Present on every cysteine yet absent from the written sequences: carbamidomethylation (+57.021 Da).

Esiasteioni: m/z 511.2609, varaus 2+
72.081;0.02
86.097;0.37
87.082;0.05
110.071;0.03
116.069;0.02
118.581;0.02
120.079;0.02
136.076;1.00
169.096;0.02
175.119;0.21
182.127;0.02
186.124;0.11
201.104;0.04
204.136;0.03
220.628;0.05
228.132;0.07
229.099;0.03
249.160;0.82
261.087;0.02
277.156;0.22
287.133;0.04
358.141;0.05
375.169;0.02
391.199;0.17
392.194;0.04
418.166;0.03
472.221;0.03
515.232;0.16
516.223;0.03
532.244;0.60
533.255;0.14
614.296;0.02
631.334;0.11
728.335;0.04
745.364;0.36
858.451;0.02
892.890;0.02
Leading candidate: YINVPMER [almost certain, 99%]
Molecular formula: C45H72N12O13S
Theoretical neutral mass: 1020.5063 Da
Error: +1.0 ppm
Bonds covered: 4 of 7
Protein match: Aminopeptidase (pepC, A0A0H2UNE1)
Position in protein: 292-299
Protein's organism: Streptococcus pneumoniae
Measured neutral mass: 1020.507 Da
Explained peaks: 175.119 -> y1, 631.334 -> y5, 745.364 -> y6, 858.451 -> y7, 277.156 -> b2, 391.199 -> b3, 287.133 -> y2-NH3, 515.232 -> y4-NH3, 614.296 -> y5-NH3, 728.335 -> y6-NH3, 249.160 -> a2, 201.104 -> PM-CO internal, 228.132 -> IN internal, 229.099 -> PM internal, 358.141 -> PME internal, 72.081 -> immonium V, 86.097 -> immonium L/I, 136.076 -> immonium Y

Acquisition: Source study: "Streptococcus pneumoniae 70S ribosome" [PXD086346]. Species of origin: Streptococcus pneumoniae TIGR4. The sample: strain: TIGR4; material: purified 70S ribosome; extract: in-gel trypsin digest, three gel slices. The digest was prepared with trypsin. Mass spectrometer used: Q Exactive HF.